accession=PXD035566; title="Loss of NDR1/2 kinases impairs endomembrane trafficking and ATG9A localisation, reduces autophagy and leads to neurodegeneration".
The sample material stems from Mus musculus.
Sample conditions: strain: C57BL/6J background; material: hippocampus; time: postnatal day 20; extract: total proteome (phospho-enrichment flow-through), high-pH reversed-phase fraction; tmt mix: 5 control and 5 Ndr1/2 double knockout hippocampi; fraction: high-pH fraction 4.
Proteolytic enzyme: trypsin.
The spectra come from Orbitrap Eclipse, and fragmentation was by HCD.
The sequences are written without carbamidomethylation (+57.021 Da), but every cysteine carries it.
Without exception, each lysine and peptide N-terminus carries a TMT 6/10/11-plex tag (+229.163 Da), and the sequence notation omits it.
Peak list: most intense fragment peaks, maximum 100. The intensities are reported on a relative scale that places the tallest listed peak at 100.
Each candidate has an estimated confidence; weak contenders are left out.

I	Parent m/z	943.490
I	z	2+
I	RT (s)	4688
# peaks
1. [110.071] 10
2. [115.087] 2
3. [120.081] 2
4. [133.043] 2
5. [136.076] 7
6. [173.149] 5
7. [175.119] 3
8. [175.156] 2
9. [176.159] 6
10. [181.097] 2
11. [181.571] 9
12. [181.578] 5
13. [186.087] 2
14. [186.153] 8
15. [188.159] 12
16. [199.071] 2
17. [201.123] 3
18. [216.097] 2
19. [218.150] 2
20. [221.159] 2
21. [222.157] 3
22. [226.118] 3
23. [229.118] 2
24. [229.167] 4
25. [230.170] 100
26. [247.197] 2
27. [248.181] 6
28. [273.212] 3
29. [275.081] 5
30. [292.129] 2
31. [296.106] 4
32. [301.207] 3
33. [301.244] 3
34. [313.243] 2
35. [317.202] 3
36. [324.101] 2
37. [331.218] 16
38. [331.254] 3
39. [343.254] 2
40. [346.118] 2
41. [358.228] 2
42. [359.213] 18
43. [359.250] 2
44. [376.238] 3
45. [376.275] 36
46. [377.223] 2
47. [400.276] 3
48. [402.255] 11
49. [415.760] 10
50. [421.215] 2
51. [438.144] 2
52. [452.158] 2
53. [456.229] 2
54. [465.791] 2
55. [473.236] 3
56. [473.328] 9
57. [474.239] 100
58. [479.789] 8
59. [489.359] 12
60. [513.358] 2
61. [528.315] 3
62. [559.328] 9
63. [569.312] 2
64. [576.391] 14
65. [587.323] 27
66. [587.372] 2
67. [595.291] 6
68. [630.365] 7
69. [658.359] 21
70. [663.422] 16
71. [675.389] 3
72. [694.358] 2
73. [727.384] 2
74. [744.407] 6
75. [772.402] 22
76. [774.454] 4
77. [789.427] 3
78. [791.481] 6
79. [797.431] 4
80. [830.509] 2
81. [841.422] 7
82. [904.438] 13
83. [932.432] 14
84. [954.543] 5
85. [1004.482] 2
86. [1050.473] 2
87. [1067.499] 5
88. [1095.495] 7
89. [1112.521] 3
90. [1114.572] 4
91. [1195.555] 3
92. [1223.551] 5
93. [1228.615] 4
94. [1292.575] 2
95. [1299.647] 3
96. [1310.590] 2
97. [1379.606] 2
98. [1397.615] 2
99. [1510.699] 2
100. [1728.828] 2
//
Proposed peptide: EDLANCYQSSLK
Certainty: 99%
Formula: C75[13C]8H134N18[15N]2O27S
Calculated mass: 1884.9657 Da
Share of listed intensity explained: 72%
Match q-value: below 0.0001
Source protein: ADP-ribose glycohydrolase MACROD2 (Macrod2, Q3UYG8)
Observed mass: 1884.965 Da
Assignments: cleaved tag 230.170, b2+ 474.239, y1+ 376.275, b3+ 587.323, b5+ 772.402, b4+ 658.359, b1+ 359.213, a1+ 331.218, y4+ 663.422, y3+ 576.391, b6+ 932.432, a6+ 904.438, y2+ 489.359, a3+ 559.328, b7+ 1095.495, Y immonium 136.076, a4+ 630.365, a5+ 744.407, y5+ 791.481, a7+ 1067.499, int(NC) 275.081, y6+ 954.543, b8+ 1223.551, int(CY-CO) 296.106, y8+ 1228.615, y7+ 1114.572, y5-NH3+ 774.454, y9+ 1299.647, a8+ 1195.555, int(SL) 201.123, C(cam) immonium 133.043, int(YQ) 292.129, b2-H2O+ 456.229, y1-NH3+ 359.250, int(ANC) 346.118, b10+ 1397.615, b9+ 1310.590, int(DL) 229.118, b3-H2O+ 569.312, int(NCY) 438.144, b11+ 1510.699, int(CYQ) 452.158, int(CY) 324.101, b9-H2O+ 1292.575, b10-H2O+ 1379.606, int(QS) 216.097, int(AN) 186.087